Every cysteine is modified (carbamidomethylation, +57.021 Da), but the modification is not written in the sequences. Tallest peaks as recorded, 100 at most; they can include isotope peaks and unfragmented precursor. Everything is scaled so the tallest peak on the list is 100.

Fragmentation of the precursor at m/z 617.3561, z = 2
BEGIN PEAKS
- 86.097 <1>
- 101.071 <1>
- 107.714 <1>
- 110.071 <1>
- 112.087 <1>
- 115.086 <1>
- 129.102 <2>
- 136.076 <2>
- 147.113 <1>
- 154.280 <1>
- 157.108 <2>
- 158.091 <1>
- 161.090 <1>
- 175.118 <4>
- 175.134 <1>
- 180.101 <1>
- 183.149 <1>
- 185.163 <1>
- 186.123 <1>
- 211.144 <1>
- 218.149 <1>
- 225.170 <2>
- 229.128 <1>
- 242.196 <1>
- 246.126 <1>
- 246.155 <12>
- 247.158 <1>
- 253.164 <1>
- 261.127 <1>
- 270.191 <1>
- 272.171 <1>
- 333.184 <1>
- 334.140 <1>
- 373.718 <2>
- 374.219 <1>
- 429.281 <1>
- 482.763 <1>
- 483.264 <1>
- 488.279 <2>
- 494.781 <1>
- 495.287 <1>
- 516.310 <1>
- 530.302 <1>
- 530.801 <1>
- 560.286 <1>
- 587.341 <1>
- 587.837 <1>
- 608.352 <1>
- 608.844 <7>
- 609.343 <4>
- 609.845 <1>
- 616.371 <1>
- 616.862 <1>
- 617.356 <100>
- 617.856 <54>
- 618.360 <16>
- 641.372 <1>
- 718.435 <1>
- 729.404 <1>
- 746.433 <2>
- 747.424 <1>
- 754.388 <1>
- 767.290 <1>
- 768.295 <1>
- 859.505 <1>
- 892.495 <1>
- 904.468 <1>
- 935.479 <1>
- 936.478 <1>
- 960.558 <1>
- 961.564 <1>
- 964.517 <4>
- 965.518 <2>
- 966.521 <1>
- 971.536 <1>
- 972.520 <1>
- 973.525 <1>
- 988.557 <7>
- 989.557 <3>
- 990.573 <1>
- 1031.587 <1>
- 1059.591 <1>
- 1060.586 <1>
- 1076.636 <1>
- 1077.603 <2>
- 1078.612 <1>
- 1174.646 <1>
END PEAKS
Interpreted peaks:
86.097 Imm-L/I
110.071 Imm-H
112.087 Imm-R-NH3
157.108 y1-H2O
158.091 y1-NH3
175.118 y1
183.149 internal-IP-CO
211.144 internal-IP
229.128 y2-NH3
242.196 a2
246.155 y2
247.158 y2 isotope
253.164 b2-NH3
270.191 b2
373.718 b6 2+
374.219 b6 2+ isotope
482.763 y8 2+
483.264 y8 2+ isotope
488.279 y4
494.781 b8 2+
495.287 b8 2+ isotope
530.302 b9 2+
530.801 b9 2+ isotope
608.352 prec-H2O 2+
608.844 prec-NH3 2+
609.343 prec-NH3 2+ isotope
609.845 prec-NH3 2+ 2nd isotope
617.356 prec 2+
617.856 prec 2+ isotope
618.360 prec 2+ 2nd isotope
718.435 a6
729.404 b6-NH3
746.433 b6
754.388 y6
859.505 b7
960.558 a8
961.564 a8 isotope
964.517 y8
965.518 y8 isotope
966.521 y8 2nd isotope
971.536 b8-NH3
988.557 b8
989.557 b8 isotope
1059.591 b9
1060.586 b9 isotope
1077.603 y9
1078.612 y9 isotope
Top candidate: RIPLHEIEAR, 0.99
Elemental formula: C54H92N18O15; Precursor error: -1.1 ppm; Intensity explained: 91%; Backbone bonds with an ion: 7 of 9; From protein: Mitochondrial-processing peptidase subunit beta (100115333, A0A7M6UG10); Position in protein: 420-429

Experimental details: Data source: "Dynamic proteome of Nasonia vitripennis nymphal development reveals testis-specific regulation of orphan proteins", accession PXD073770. Organism(s): Nasonia vitripennis. The enzyme used for digestion was trypsin. Measured on Q Exactive HF.